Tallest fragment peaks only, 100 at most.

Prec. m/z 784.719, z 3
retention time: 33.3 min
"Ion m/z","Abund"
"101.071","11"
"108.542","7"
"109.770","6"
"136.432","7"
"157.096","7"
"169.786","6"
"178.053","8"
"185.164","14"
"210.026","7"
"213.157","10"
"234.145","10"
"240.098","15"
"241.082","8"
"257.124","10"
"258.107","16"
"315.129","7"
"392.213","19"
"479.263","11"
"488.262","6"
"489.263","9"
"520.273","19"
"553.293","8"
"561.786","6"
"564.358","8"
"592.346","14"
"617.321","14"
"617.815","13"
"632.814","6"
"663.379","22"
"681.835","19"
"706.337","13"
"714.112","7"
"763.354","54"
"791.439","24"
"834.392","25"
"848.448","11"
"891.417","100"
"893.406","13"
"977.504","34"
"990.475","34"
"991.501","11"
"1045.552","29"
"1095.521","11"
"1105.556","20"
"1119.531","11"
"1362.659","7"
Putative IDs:
1. IVEHLAQGEQQEVGAGGEGASASK 0.99
Elemental formula: C97H158N30O38
Calculated mass: 2351.1353 Da
Backbone bonds with an ion: 17 of 23
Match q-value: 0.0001
Measured neutral mass: 2351.135 Da
Order not shown by the fragments: I1-V2, E3-H4, G17-E18, G19-A20, S21-A22, S23-K24
Fragment matches: 891.417 -> y11+; 763.354 -> y9+; 977.504 -> b9+; 990.475 -> y12+; 834.392 -> y10+; 791.439 -> b7+; 663.379 -> b6+; 1105.556 -> b10+; 392.213 -> y4+; 520.273 -> y6+; 681.835 -> b12++; 258.107 -> internal EQ; 240.098 -> internal EQ-H2O; 617.321 -> b11++; 185.164 -> a2+; 592.346 -> b5+; 706.337 -> y8+; 101.071 -> Q immonium; 848.448 -> b8+; 479.263 -> b4+; 1119.531 -> y13+; 234.145 -> y2+; 257.124 -> internal QQ; 213.157 -> b2+; 489.263 -> b9++; 553.293 -> b10++; 315.129 -> internal QGE; 1362.659 -> b12+; 157.096 -> internal VG

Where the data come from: Protein cleavage by trypsin. Acquired on Q Exactive with HCD.